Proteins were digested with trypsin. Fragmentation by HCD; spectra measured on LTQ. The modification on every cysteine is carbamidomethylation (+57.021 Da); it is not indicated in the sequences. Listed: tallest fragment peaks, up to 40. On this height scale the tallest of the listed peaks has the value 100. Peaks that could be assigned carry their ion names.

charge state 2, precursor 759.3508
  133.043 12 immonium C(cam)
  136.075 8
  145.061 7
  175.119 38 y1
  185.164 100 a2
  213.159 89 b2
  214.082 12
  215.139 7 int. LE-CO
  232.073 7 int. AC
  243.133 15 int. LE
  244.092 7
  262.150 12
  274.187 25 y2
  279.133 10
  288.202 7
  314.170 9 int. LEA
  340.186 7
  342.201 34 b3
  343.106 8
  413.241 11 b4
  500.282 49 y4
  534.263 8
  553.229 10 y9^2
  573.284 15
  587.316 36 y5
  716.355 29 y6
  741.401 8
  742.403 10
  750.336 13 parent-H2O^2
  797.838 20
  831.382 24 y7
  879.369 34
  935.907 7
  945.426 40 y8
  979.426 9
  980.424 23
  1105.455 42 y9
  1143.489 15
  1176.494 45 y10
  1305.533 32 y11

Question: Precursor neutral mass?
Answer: 1516.687 Da, found by subtracting 1.00728 from the m/z and multiplying the difference by 2.

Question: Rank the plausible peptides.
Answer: VLEACNDESPEVR (confidence 0.99)

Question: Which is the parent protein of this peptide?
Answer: Emb2734 (AXX17_At5g19740, A0A178UQ41), residues 929 to 941 (not unique: other genes encoding it, 1).

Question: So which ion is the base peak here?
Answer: The ion observed at m/z 185.164 is a2. It represents the first 2 residues (VL), charge 1+, minus CO.